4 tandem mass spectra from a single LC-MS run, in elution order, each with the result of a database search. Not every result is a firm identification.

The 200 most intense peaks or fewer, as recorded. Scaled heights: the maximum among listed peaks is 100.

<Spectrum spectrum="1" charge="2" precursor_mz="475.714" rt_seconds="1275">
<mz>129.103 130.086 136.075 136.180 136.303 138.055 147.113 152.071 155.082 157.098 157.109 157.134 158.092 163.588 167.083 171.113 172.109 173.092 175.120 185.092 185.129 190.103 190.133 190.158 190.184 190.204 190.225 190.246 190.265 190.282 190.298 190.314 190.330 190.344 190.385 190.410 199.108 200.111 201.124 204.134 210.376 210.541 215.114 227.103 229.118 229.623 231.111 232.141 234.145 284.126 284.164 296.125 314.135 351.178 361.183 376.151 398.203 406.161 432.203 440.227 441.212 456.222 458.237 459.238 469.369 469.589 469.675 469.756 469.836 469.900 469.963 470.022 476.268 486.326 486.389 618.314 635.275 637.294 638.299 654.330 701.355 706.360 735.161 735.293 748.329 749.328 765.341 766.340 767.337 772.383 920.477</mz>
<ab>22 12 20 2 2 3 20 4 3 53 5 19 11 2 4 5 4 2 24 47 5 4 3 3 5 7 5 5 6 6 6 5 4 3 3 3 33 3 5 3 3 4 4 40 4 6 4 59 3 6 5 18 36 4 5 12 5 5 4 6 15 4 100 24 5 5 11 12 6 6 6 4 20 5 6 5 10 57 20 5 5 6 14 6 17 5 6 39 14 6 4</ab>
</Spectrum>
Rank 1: no confident match

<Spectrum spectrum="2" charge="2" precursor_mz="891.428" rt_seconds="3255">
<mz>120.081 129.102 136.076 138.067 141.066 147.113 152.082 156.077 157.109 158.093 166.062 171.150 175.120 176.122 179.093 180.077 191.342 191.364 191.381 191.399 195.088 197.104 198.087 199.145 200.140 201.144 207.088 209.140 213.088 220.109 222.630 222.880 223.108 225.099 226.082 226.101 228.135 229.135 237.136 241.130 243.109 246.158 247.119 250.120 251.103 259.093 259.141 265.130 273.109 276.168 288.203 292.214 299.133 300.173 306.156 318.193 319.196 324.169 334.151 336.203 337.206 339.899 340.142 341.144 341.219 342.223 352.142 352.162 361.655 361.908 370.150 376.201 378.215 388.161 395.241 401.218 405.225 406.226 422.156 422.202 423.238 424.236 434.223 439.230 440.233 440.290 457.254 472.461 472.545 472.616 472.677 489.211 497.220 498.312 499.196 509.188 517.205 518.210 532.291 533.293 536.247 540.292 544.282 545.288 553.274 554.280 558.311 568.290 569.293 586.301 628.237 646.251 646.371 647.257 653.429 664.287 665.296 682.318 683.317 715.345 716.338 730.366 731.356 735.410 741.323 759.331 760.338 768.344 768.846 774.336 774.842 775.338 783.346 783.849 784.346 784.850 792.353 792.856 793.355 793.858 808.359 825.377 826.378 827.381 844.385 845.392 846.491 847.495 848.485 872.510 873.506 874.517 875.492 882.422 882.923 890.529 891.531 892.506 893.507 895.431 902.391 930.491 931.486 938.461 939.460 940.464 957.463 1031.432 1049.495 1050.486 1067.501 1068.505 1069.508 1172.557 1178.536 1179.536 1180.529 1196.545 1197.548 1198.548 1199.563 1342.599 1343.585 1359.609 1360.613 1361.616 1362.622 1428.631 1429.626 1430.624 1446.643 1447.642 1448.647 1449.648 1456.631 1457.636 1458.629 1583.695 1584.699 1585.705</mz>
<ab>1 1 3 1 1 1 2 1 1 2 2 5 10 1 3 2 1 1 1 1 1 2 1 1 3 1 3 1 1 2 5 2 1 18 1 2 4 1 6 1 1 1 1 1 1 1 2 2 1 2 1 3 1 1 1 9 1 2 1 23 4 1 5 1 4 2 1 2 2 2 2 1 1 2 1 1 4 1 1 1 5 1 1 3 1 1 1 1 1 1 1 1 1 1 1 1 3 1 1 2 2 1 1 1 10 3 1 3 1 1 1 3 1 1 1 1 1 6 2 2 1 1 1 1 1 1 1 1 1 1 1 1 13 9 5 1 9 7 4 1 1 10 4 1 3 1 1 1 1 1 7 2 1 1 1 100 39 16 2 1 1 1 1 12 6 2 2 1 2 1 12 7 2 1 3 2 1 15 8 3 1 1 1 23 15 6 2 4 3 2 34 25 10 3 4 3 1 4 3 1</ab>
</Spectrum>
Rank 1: VVHSYEELE[Methyl]ENYTR (prob. 90%)
Theoretical neutral mass: 1780.8268 Da; Matched intensity: 60%; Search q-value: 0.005
What each peak is: y11 (1446.64) | y11 M+1 (1447.64) | y10 (1359.61) | b3 (336.20) | internal-HS (225.10) | y9 (1196.55) | y10 M+1 (1360.61) | y12-H2O++ (783.35) | y8 (1067.50) | y7 (938.46) | y1 (175.12) | y6 (825.38) | y11 M+2 (1448.65) | y4 (553.27) | y12++ (792.35) | y12-H2O++ M+1 (783.85) | b3-H2O (318.19) | y9 M+1 (1197.55) | y12++ M+1 (792.86) | y8 M+1 (1068.51) | internal-VH (237.14) | y5 (682.32) | y10 M+2 (1361.62) | y7 M+1 (939.46) | b4 (423.24) | y12-H2O++ M+2 (784.35) | a2 (171.15) | b4-H2O (405.23) | b3 M+1 (337.21) | y11-H2O (1428.63) | y12 (1583.70) | y6 M+1 (826.38) | y12++ M+2 (793.36) | y9 M+2 (1198.55) | y11-H2O M+1 (1429.63) | internal-HS-H2O (207.09) | y11 M+3 (1449.65) | imm(Y) (136.08) | y12 M+1 (1584.70) | b7 (844.39) | y9-H2O (1178.54) | internal-HSYE (517.21) | y4 M+1 (554.28) | y3 (439.23) | b5-H2O (568.29) | y8 M+2 (1069.51) | y4-NH3 (536.25) | internal-HS-CO (197.10) | internal-HSY (388.16) | y2-NH3 (259.14) | y1-NH3 (158.09) | y5 M+1 (683.32) | internal-HSY-H2O (370.15) | y2 (276.17) | y11-H2O M+2 (1430.62) | y8-H2O (1049.50) | y9-H2O M+1 (1179.54) | b8 (957.46) | y10 M+3 (1362.62) | y7 M+2 (940.46) | internal-VHS (324.17) | b6 (715.35) | internal-HS M+1 (226.10) | y12 M+2 (1585.71) | internal-SY-CO (223.11) | b3-H2O M+1 (319.20) | y6 M+2 (827.38) | y12-H2O++ M+3 (784.85) | a4 (395.24) | y9-H2O M+2 (1180.53) | prec-H2O++ (882.42) | prec-H2O++ M+1 (882.92) | internal-VHS-H2O (306.16) | b7 M+1 (845.39) | internal-SY (251.10) | b5 (586.30) | internal-EE (259.09) | internal-HSYE M+1 (518.21) | y12++ M+3 (793.86) | b5-H2O M+1 (569.29) | internal-SYEE (509.19) | b2 (199.15) | internal-VH-CO (209.14) | y3-NH3 (422.20) | b4-H2O M+1 (406.23) | internal-YEE (422.16) | internal-E[Methyl]E (273.11) | y1-H2O (157.11) | y3 M+1 (440.23) | y1 M+1 (176.12)

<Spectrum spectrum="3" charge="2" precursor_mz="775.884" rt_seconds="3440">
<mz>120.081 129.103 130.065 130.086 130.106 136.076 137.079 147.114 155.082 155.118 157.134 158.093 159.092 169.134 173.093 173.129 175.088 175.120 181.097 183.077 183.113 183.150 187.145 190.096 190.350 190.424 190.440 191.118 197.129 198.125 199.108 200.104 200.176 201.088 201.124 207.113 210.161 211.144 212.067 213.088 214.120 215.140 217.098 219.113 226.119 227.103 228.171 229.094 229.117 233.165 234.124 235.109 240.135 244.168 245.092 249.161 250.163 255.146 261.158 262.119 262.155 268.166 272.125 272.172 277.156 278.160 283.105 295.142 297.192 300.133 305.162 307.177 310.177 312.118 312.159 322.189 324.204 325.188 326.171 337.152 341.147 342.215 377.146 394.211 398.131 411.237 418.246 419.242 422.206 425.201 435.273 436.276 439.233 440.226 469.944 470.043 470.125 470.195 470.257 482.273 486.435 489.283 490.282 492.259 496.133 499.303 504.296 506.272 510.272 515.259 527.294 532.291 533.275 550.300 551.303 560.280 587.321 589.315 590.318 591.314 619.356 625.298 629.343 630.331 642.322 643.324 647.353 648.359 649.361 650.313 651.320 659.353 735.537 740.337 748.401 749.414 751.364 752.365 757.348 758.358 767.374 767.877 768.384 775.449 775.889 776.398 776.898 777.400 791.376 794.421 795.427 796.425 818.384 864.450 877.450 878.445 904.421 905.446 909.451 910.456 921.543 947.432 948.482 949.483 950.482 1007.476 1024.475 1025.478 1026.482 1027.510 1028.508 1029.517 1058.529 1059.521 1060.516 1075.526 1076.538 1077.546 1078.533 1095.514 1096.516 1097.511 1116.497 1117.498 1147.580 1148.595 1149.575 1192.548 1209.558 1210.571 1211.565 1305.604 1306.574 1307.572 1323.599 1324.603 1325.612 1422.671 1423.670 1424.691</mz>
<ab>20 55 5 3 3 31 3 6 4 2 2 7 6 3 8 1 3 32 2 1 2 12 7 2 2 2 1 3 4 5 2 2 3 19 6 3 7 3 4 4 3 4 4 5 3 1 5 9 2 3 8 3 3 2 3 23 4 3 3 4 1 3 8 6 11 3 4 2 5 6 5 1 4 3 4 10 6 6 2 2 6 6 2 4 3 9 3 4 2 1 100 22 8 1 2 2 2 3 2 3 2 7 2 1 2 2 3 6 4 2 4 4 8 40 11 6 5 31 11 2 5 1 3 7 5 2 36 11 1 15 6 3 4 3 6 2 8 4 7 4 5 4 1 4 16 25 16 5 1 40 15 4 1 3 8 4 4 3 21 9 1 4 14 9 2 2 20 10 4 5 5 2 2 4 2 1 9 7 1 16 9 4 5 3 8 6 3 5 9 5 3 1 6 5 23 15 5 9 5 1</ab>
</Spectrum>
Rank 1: KVNNADDFPN[Deamidated]LFR (prob. 99%)
Theoretical neutral mass: 1549.7525 Da; Matched intensity: 51%; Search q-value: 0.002
What each peak is: y3 (435.27) | y6 (794.42) | y4 (550.30) | y5 (647.35) | y1 (175.12) | y11 (1323.60) | y3 M+1 (436.28) | y7 (909.45) | y8 (1024.48) | imm(F) (120.08) | prec++ (775.89) | y9 (1095.51) | y6 M+1 (795.43) | y11 M+1 (1324.60) | y5 M+1 (648.36) | y4 M+1 (551.30) | y8 M+1 (1025.48) | y2 (322.19) | y12 (1422.67) | y7 M+1 (910.46) | y9 M+1 (1096.52) | y10 (1209.56) | internal-NN (229.09) | y4-NH3 (533.28) | b4-NH3 (439.23) | b2-H2O (210.16) | y5-NH3 (630.33) | b7 (757.35) | y1-NH3 (158.09) | internal-N[Deamidated]L-CO (201.12) | y11-NH3 (1306.57) | b3-H2O (324.20) | b3-NH3 (325.19) | b3 (342.22) | internal-NNA (300.13) | y10 M+1 (1210.57) | y12 M+1 (1423.67) | b2 (228.17) | prec-NH3++ (767.37) | y11 M+2 (1325.61) | b6 (642.32) | y11-NH3 M+1 (1307.57) | y2-NH3 (305.16) | b10 (1116.50) | b5-NH3 (510.27) | y8 M+2 (1026.48) | y4-H2O (532.29) | y9 M+2 (1097.51) | b8 (904.42) | y6 M+2 (796.43) | internal-PN[Deamidated] (213.09) | prec-NH3++ M+1 (767.88) | b5 (527.29) | internal-VN (214.12) | b10 M+1 (1117.50) | b2-NH3 (211.14) | a2 (200.18) | internal-LF (261.16) | y10 M+2 (1211.57) | y3-NH3 (418.25) | internal-LF-CO (233.17) | internal-N[Deamidated]L (229.12) | b6 M+1 (643.32) | a5 (499.30) | internal-PN[Deamidated]L (326.17) | b6-NH3 (625.30) | y5 M+2 (649.36) | prec-NH3++ M+2 (768.38)

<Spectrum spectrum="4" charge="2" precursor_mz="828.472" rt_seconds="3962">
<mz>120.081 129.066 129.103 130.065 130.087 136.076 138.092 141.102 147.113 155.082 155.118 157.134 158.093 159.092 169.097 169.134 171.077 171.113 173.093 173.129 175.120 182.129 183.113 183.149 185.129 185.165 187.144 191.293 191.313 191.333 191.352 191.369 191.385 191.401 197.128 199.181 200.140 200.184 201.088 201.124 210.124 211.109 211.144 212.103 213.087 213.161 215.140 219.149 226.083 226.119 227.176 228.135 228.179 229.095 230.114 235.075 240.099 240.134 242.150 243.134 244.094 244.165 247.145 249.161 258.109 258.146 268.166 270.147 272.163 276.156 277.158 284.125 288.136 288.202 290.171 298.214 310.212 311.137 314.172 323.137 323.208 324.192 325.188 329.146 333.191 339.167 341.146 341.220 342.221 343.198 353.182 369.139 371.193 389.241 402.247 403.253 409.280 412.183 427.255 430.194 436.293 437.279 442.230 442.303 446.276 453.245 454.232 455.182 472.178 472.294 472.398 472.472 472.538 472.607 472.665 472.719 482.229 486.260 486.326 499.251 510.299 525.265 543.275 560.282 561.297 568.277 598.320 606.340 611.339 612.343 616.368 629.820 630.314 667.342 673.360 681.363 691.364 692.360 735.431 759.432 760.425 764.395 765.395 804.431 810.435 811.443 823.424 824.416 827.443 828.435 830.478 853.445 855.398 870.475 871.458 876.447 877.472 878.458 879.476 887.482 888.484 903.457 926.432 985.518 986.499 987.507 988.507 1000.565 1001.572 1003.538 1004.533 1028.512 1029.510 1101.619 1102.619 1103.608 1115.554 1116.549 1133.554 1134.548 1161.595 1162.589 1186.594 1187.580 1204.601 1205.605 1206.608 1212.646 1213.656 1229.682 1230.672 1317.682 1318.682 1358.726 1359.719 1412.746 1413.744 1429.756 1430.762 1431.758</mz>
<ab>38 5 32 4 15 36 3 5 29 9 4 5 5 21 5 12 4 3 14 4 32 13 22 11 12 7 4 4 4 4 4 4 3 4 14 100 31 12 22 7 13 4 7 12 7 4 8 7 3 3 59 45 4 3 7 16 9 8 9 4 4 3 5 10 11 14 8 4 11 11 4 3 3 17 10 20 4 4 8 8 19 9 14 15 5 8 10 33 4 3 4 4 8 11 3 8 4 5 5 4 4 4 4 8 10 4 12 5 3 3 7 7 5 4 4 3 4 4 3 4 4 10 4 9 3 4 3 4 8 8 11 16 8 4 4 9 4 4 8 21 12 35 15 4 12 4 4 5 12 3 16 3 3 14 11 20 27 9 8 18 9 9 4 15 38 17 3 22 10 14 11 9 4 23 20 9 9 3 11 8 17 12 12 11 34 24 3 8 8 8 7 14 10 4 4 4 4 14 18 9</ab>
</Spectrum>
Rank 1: LIAEQTLQE[Methyl]NLIEK (prob. 90%)
Theoretical neutral mass: 1654.9142 Da; Matched intensity: 30%; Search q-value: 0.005
What each peak is: a2 (199.18) | b2 (227.18) | internal-NLI (341.22) | y1-H2O (129.10) | y1 (147.11) | y9 (1101.62) | y8 (1000.57) | y6 (759.43) | b3 (298.21) | y9 M+1 (1102.62) | y7 (887.48) | y12 M+1 (1430.76) | y1-NH3 (130.09) | internal-AEQ (329.15) | y12 (1429.76) | internal-QTL-H2O (325.19) | y2-H2O (258.15) | a2 M+1 (200.18) | y3 (389.24) | y5 (616.37) | y2 (276.16) | y8 M+1 (1001.57) | y7 M+1 (888.48) | y12 M+2 (1431.76) | y10 (1229.68) | internal-IAE (314.17) | internal-E[Methyl]NL (371.19) | y10-NH3 M+1 (1213.66) | y10-NH3 (1212.65) | b4 (427.26) | internal-IAEQ (442.23) | internal-NLI M+1 (342.22) | internal-TLQE[Methyl] (486.26) | internal-AEQ-H2O (311.14) | internal-AEQT (430.19) | internal-LQE[Methyl]N (499.25) | y11 (1358.73) | y11 M+1 (1359.72) | y2 M+1 (277.16) | y10-H2O++ (606.34) | internal-E[Methyl]NL-H2O (353.18) | b2 M+1 (228.18) | internal-QTL (343.20)

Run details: The sample was obtained from Homo sapiens. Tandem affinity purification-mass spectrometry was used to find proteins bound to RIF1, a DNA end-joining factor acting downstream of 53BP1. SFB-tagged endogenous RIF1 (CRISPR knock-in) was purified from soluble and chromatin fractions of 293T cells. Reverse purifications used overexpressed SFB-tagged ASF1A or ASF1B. Experimental condition: strain: HEK293T; material: cells; genotype: SFB tag knock-in at endogenous RIF1 N-terminus; treatment: bait: SFB-RIF1; extract: soluble fraction, tandem affinity purification. Enzyme: trypsin. Spectra were recorded on Q Exactive HF using HCD fragmentation.